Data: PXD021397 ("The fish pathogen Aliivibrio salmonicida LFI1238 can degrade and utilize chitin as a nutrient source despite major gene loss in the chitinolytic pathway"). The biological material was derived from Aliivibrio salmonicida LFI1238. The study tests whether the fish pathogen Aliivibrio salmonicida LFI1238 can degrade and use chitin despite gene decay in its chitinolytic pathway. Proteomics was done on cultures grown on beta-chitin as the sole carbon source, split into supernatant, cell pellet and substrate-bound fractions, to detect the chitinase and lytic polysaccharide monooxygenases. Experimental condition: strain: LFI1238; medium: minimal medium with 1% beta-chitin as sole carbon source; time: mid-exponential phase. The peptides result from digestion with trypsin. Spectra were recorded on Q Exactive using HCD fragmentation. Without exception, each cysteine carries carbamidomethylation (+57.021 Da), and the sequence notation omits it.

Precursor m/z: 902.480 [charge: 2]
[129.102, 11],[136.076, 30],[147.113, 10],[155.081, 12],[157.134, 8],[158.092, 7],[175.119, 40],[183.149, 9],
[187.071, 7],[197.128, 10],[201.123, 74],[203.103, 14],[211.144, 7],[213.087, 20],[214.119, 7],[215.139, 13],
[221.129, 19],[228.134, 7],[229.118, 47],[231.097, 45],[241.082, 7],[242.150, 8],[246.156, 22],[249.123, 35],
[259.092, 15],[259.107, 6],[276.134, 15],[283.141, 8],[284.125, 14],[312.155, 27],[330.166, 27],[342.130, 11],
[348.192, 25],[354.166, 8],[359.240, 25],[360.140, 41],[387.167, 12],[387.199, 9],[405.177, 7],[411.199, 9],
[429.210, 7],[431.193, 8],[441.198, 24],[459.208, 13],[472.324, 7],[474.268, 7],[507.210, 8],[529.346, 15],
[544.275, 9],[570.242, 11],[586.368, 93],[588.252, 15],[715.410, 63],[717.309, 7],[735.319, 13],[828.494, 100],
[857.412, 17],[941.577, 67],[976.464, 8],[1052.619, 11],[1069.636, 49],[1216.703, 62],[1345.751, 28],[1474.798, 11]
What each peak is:
m/z 175.119: y1
m/z 246.156: y2
m/z 359.240: y3
m/z 472.324: y4
m/z 529.346: y5
m/z 586.368: y6
m/z 715.410: y7
m/z 828.494: y8
m/z 941.577: y9
m/z 1069.636: y10
m/z 1216.703: y11
m/z 1345.751: y12
m/z 1474.798: y13
m/z 229.118: b2
m/z 330.166: b3
m/z 459.208: b4
m/z 588.252: b5
m/z 735.319: b6
m/z 976.464: b8
m/z 158.092: y1-NH3
m/z 1052.619: y10-NH3
m/z 312.155: b3-H2O
m/z 441.198: b4-H2O
m/z 570.242: b5-H2O
m/z 717.309: b6-H2O
m/z 201.123: a2
m/z 187.071: int(EG)
m/z 197.128: int(IT-H2O)
m/z 203.103: int(TE-CO)
m/z 213.087: int(TE-H2O)
m/z 215.139: int(IT)
m/z 228.134: int(GGL)
m/z 231.097: int(TE)
m/z 241.082: int(EE-H2O)
m/z 242.150: int(QI)
m/z 259.092: int(EE)
m/z 276.134: int(FQ)
m/z 342.130: int(TEE-H2O)
m/z 360.140: int(TEE)
m/z 387.167: int(EFQ-H2O)
m/z 405.177: int(EFQ)
m/z 507.210: int(TEEF)
Rank 1: DITEEFQILEGGLLAR
Confidence: almost certain, 99%
Mods: none; Molecular formula: C80H130N20O27; Intensity explained: 80%; Backbone bonds with an ion: 14 of 15; Source protein: DNA-directed RNA polymerase subunit beta (rpoB, B6ENR3); Location: 959-974; Species: Aliivibrio salmonicida; Measured neutral mass: 1802.945 Da